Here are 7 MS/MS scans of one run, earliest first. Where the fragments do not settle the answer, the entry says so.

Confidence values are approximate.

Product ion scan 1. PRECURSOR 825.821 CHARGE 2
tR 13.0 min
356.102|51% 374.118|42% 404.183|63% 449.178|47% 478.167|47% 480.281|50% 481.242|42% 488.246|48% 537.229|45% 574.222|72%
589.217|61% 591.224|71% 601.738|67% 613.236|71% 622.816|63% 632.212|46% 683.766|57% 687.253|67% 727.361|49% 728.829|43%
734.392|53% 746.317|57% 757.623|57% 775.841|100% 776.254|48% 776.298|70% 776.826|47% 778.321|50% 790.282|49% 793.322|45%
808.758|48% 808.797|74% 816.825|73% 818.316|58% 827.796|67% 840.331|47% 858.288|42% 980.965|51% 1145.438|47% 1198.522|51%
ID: GGGNYGPGGSGGSGGY[+79.9663]GGR
Certainty: 55%
Alternative assignments: other - 45%
Marked peaks: 449.178 (b5), 589.217 (y5), 601.738 (y14^2), 776.826 (prec-H3PO4^2), 790.282 (y8), 816.825 (prec-H2O^2), 1145.438 (y13)

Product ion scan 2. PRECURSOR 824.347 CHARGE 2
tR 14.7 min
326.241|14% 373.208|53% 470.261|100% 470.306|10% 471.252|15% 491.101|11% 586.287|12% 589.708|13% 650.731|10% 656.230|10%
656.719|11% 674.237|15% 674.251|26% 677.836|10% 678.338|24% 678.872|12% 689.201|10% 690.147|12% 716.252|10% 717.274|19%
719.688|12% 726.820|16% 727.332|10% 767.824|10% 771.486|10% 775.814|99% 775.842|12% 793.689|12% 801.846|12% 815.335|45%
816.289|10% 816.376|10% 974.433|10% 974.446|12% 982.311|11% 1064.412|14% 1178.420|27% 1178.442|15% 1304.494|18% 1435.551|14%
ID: LTESY[+79.9663]SSSQDPPEK
Certainty: 55%
Alternative assignments: other - 45%
Marked peaks: 373.208 (y3), 470.261 (y4), 656.230 (b5-H2O), 674.237 (b5), 717.274 (y12^2), 815.335 (prec-H2O^2), 974.446 (y9), 1178.420 (b10), 1304.494 (y11)

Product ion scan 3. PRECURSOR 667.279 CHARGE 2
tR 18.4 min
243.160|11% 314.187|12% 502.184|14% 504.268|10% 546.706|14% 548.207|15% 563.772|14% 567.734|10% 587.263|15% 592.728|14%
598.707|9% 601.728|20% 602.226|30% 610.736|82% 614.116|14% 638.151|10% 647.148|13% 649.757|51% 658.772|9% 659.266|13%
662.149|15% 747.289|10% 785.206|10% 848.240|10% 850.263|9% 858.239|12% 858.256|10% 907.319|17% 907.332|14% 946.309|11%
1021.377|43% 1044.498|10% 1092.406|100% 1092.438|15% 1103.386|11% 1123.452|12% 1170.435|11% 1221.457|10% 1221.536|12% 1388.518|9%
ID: LQANC[+57.0215]Y[+79.9663]EEVK
Certainty: 99%
Alternative assignments: none close
Calculated monoisotopic mass: 1332.5421 Da | Share of listed intensity explained: 53% | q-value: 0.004
Marked peaks: 502.184 (y7-H2O^2), 504.268 (y4), 546.706 (y8^2), 587.263 (b5), 601.728 (y9-H2O^2), 602.226 (y9-NH3^2), 610.736 (y9^2), 658.772 (prec-NH3^2), 662.149 (internal C[+57.0215]Y[+79.9663]EE), 747.289 (y5), 907.332 (y6), 1021.377 (y7), 1092.406 (y8), 1170.435 (b9-NH3)

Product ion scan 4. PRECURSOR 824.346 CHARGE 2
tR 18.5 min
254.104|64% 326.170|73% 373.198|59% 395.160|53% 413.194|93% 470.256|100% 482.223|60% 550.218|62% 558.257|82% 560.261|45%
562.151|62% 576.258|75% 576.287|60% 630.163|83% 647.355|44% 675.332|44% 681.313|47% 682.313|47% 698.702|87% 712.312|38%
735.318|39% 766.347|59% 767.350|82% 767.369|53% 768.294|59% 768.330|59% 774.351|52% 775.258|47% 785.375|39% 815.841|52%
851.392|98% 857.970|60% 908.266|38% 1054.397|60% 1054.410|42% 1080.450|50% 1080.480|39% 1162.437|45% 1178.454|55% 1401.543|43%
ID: LTESYSSS[+79.9663]QDPPEK
Certainty: 35%
Alternative assignments: LTESYS[+79.9663]SSQDPPEK - 20%; LTESYSS[+79.9663]SQDPPEK - 20%; other - 25%
The peaks do not settle the modification site.
Marked peaks, taking the likeliest candidate: 326.170 (b3-H2O), 470.256 (y4), 560.261 (y10-H3PO4^2), 576.258 (b5-H2O), 681.313 (b6), 768.330 (b7), 815.841 (prec-NH3^2), 1054.410 (y9), 1080.450 (b10-H3PO4)

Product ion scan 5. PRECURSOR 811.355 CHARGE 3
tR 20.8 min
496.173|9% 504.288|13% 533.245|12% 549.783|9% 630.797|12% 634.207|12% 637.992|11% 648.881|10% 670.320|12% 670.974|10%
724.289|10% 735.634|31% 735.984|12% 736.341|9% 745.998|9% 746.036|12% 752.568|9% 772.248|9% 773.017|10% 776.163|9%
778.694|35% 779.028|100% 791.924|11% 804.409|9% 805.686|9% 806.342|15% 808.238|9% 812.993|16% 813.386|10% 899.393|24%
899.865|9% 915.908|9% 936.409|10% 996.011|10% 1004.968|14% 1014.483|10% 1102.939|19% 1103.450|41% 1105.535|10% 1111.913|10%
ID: VKPET[+79.9663]PPRQSHS[+79.9663]GSIS[+79.9663]PYPK
Certainty: 20%
Alternative assignments: VKPET[+79.9663]PPRQS[+79.9663]HSGSIS[+79.9663]PYPK - 10%; VKPET[+79.9663]PPRQSHSGS[+79.9663]IS[+79.9663]PYPK - 5%; other - 65%
The peaks do not settle the modification site.
Marked peaks, taking the likeliest candidate: 504.288 (y4), 724.289 (y12^2), 735.634 (y18^3), 778.694 (prec-H3PO4^3), 805.686 (prec-NH3^3), 899.393 (y15^2), 915.908 (b16-H3PO4^2), 1102.939 (y18^2), 1103.450 (y18^2 isotope)

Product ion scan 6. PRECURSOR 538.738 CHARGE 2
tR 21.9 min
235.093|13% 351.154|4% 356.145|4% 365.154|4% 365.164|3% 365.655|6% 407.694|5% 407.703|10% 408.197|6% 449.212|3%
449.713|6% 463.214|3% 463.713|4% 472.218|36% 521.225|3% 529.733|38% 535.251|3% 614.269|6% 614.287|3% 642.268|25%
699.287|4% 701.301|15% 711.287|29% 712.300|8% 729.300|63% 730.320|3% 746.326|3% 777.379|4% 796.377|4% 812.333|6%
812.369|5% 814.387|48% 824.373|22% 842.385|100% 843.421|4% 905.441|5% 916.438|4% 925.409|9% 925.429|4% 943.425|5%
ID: IRY[+79.9663]ESLTD
Certainty: 95%
Alternative assignments: none close
Calculated monoisotopic mass: 1075.4587 Da | Share of listed intensity explained: 77% | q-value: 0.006
Marked peaks: 235.093 (y2), 356.145 (b5-H2O^2), 365.154 (b5^2), 463.214 (b7-H2O^2), 472.218 (b7^2), 529.733 (prec-H2O^2), 614.269 (a4), 642.268 (b4), 701.301 (a5), 711.287 (b5-H2O), 729.300 (b5), 814.387 (a6), 824.373 (b6-H2O), 842.385 (b6), 943.425 (b7)

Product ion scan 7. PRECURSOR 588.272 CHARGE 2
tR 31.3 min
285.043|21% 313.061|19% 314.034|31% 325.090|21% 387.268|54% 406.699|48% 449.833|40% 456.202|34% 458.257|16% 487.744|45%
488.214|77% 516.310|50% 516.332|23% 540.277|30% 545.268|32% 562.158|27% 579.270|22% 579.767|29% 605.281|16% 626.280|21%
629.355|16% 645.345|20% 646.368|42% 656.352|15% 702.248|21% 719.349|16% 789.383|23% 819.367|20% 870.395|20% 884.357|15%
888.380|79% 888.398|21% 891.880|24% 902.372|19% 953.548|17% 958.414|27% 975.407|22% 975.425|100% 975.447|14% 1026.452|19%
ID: SLSY[+79.9663]EELVR
Certainty: 99%
Alternative assignments: none close
Calculated monoisotopic mass: 1174.5271 Da | Share of listed intensity explained: 39% | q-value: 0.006
Marked peaks: 387.268 (y3), 488.214 (y7^2), 516.310 (y4), 579.270 (prec-H2O^2), 579.767 (prec-NH3^2), 645.345 (y5), 884.357 (b7-H2O), 888.380 (y6), 902.372 (b7), 975.425 (y7)

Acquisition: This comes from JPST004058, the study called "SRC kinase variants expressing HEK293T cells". Origin (species): Homo sapiens. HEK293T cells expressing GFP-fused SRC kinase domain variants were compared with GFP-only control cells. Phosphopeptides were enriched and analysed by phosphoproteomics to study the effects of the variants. The protein sample was treated with trypsin for digestion.